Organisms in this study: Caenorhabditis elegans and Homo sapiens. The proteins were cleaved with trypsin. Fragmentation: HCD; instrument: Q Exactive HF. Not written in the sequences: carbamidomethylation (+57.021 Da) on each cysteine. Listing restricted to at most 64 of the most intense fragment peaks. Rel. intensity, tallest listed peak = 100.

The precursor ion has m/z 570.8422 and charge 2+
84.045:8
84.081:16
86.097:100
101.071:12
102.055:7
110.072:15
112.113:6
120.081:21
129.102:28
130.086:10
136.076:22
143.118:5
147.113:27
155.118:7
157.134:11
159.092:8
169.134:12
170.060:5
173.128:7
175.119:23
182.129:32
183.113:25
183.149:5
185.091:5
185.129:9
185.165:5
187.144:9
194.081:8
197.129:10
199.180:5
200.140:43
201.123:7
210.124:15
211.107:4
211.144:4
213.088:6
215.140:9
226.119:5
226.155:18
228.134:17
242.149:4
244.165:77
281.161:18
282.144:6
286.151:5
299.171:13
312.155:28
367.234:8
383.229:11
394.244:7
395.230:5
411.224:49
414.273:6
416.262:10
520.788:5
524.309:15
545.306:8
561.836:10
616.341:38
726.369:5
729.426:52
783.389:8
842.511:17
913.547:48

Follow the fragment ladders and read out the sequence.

Precursor: m/z 570.8422; charge: 2+; neutral mass: 1139.670 Da.

y series read C-terminus first; origin at water plus a proton (19.018):
y1 175.119: +156.101 = R
y3 416.262: +241.143 = a gap that could be L/I + Q
y4 545.306: +129.044 = E
y5 616.341: +71.035 = A
y6 729.426: +113.085 = L/I
y7 842.511: +113.085 = L/I
y8 913.547: +71.036 = A
Gap between the last y ion and the whole peptide (MH+): 227.13 = a gap that could be A + R, or L/I + N, or Q + V

b ions read from the N-terminal end; the starting point is a proton (1.007):
b2 228.134: +227.127 = a gap that could be A + R, or L/I + N, or Q + V
b3 299.171: +71.037 = A

Putting the steps together: [227.127 Da]ALLAE[241.143 Da]R. This is not a full sequence. Any L could be I.

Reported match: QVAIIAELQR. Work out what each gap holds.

Gap 227.127 -> QV (227.127)
Gap 241.143 -> LQ (241.143)
Calculated mass 1139.666 Da; observed 1139.670 Da.

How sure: secure, 99%
Annotation:
175.119	y1
416.262	y3
545.306	y4
616.341	y5
729.426	y6
842.511	y7
913.547	y8
228.134	b2
299.171	b3
286.151	y2-NH3
210.124	b2-H2O
211.107	b2-NH3
281.161	b3-H2O
282.144	b3-NH3
394.244	b4-H2O
395.230	b4-NH3
101.071	a1
200.140	a2
561.836	precursor-H2O²⁺
157.134	internal AI-CO
185.129	internal AI
242.149	internal LQ
84.045	imm E-H2O
86.097	imm L/I
102.055	imm E